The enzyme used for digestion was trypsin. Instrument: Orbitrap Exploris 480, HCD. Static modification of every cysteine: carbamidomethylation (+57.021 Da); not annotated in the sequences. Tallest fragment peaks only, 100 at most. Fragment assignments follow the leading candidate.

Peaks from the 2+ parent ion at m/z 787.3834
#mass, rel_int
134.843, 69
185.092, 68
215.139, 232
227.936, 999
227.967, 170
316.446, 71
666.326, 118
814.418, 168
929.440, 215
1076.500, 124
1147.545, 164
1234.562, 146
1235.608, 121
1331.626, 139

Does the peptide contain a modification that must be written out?
No, none to report.

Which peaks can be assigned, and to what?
{"y6": 814.42, "y7": 929.44, "y8": 1076.50, "y9": 1147.55, "y10": 1234.56, "y11": 1331.63, "y11^2": 666.33, "a2": 215.14, "internal-PS": 185.09}

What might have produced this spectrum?
ELPSAFDYVEFTR
Confidence: 0.99

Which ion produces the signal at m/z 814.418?
m/z 814.418: y6, the last 6 residues (YVEFTR), charge 1+.

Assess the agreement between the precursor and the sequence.
The expected m/z is 787.3803, making the error +4.0 ppm.